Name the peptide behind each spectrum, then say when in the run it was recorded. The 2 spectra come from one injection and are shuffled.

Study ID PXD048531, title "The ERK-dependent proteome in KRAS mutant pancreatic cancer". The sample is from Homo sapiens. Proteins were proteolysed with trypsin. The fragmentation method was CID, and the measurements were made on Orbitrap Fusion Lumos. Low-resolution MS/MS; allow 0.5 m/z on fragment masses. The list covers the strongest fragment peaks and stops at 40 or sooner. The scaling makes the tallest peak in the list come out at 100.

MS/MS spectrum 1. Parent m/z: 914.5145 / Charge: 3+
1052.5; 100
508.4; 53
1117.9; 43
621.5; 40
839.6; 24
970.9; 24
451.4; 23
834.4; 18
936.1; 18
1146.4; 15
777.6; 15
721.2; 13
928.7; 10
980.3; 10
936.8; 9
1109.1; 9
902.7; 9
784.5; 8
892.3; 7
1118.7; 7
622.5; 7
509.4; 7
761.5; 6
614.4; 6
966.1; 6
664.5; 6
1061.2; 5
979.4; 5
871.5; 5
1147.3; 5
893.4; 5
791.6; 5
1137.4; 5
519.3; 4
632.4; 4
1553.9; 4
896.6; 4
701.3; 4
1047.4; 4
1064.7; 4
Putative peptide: [+304.2071]-TLLEGPDPAELLLM[+15.9949]GSYLGK[+304.2071], probability 99%
Annotation: 451.4 y1, 508.4 y2, 509.4 y2 M+1, 519.3 b2, 614.4 b3-H2O, 621.5 y3, 622.5 y3 M+1, 632.4 b3, 664.5 b10++, 721.2 b11++, 761.5 b4, 777.6 b12++, 784.5 y4, 834.4 b13++, 871.5 y5, 928.7 y6, 936.1 b15++, 970.9 b16-H2O++, 1052.5 b17-H2O++, 1061.2 b17++, 1109.1 b18-H2O++ or b18-NH3++, 1117.9 b18++, 1146.4 b19++, 1553.9 b12
Eluted at 110.7 min

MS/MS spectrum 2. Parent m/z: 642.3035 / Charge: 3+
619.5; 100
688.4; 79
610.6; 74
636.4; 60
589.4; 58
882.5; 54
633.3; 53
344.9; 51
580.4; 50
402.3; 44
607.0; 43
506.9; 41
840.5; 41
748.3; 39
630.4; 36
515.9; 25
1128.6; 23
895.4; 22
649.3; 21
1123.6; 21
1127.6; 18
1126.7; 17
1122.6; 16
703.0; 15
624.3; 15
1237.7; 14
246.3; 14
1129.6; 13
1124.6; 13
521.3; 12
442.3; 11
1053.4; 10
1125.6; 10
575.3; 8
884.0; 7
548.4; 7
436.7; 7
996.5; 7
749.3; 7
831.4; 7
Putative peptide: [+304.2071]-HMDPSGTFVQC[+57.0215]DAR, probability 99%
Annotation: 246.3 y2, 344.9 b3++, 436.7 b5++, 442.3 b1, 506.9 b7-H2O++, 515.9 b7++, 521.3 y4, 580.4 b8-H2O++, 589.4 b8++, 619.5 y11++, 636.4 precursor-H2O+++, 649.3 y5, 688.4 b3, 703.0 b10++, 748.3 y6, 749.3 y6 M+1, 831.4 b12-H2O++, 840.5 b12++, 895.4 y7, 996.5 y8, 1053.4 y9, 1122.6 y10-H2O, 1123.6 y10-NH3, 1124.6 y10-NH3 M+1, 1237.7 y11
Eluted at 39.9 min